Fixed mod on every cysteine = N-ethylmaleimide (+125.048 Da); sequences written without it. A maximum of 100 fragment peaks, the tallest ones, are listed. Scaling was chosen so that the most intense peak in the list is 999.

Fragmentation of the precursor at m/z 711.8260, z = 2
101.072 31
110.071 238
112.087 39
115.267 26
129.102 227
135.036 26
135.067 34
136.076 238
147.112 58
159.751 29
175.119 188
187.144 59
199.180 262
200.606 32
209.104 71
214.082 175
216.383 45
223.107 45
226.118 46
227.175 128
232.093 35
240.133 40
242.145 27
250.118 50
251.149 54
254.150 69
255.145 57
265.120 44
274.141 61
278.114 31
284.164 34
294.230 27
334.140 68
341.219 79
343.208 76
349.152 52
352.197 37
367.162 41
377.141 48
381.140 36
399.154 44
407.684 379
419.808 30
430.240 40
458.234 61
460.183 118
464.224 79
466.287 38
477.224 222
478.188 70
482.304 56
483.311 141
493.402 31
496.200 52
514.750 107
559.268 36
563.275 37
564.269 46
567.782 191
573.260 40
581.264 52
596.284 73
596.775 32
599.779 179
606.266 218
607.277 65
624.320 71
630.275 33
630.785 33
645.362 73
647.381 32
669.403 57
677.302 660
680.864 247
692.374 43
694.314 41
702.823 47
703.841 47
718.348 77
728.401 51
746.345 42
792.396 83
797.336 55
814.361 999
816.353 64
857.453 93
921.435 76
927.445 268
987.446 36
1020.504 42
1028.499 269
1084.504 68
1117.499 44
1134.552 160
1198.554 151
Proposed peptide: GSSYTIHAEGNMR
Confidence in the match: firm
Mods: none
Chemical formula: C58H91N19O21S
Calculated monoisotopic mass: 1421.6358 Da
Precursor error: +1.2 ppm
Explained intensity: 52%
Backbone bonds with an ion: 9 of 12
From protein: Acyl-CoA synthetase family member 3 (Acsf3, D3ZUX7)
Protein's organism: Rattus norvegicus
Observed mass: 1421.637 Da
Peak identities: immonium H at 110.071; immonium R-17 at 112.087; immonium Y at 136.076; y1 at 175.119; int. HA at 209.104; b3-18 at 214.082; b3 at 232.093; int. IH at 251.149; int. YT at 265.120; int. TIH at 352.197; b4-18 at 377.141; y7(2+) at 407.684; y8(2+) at 464.224; y4 at 477.224; b5-18 at 478.188; b5 at 496.200; y9(2+) at 514.750; y10(2+) at 596.284; y5 at 606.266; y6 at 677.302; precursor-18(2+) at 702.823; a7 at 718.348; b7 at 746.345; y7-17 at 797.336; y7 at 814.361; y8 at 927.445; y9 at 1028.499; b11 at 1117.499

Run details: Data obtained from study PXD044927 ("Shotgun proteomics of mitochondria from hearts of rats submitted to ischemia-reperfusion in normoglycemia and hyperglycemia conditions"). Source species: Rattus norvegicus. Recorded for this sample: material: cardiac mitochondria; treatment: ex vivo ischemia-reperfusion; medium: hyperglycemic Krebs-Henseleit buffer. Protein digestion was performed with trypsin. Which instrument? Q Exactive HF.